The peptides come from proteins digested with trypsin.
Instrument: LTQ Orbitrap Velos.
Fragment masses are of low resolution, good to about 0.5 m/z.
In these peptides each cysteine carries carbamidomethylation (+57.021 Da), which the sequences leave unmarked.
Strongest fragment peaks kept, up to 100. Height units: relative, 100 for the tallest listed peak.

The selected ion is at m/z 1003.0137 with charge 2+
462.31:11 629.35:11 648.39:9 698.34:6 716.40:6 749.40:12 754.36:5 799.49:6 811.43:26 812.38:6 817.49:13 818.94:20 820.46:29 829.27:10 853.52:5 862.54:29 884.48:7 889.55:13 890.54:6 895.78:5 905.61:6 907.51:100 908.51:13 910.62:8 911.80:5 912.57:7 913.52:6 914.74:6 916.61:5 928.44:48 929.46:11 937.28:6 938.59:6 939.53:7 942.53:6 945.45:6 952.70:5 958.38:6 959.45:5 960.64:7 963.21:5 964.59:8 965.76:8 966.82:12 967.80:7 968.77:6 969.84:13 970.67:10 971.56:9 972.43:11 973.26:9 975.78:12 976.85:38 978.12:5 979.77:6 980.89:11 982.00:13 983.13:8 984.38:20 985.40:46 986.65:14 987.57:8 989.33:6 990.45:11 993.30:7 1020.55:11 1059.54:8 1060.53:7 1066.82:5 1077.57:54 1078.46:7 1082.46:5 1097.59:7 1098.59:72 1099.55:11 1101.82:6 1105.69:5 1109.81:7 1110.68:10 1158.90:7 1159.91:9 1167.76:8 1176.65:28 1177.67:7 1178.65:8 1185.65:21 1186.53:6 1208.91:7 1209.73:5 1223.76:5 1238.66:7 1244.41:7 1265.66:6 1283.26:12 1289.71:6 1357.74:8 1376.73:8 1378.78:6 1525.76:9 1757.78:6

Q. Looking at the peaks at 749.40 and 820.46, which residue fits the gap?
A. The residue mass of alanine (A) is 71.04, which matches the gap of 71.06.

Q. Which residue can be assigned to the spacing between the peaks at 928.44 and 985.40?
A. The distance between the peaks is 56.96, which fits the residue mass of glycine (G), 57.02.

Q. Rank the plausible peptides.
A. [Gln->pyro-Glu]-QAVSPYSIVGLSATWDVTK
Confidence in the match: 0.99

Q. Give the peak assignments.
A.
- y4, 462.31
- b6, 629.35
- y5, 648.39
- b7-H2O, 698.34
- b7, 716.40
- y6, 749.40
- b8-H2O, 811.43
- y15²⁺, 818.94
- y7, 820.46
- y16²⁺, 862.54
- y8-H2O, 889.55
- y8-H2O iso1, 890.54
- y8, 907.51
- y8 iso1, 908.51
- b9-H2O, 910.62
- b9-H2O iso1, 911.80
- b9, 928.44
- b9 iso1, 929.46
- b10, 985.40
- y9, 1020.55
- y10-H2O, 1059.54
- y10, 1077.57
- y10 iso1, 1078.46
- b11, 1098.59
- b11 iso1, 1099.55
- y11, 1176.65
- y11 iso1, 1177.67
- b12, 1185.65
- b12 iso1, 1186.53
- b13-H2O, 1238.66
- y12, 1289.71
- b14, 1357.74
- y13, 1376.73
- b15-H2O, 1525.76
- b17, 1757.78

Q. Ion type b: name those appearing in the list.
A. b6, b7, b9, b10, b11, b12, b14 and b17.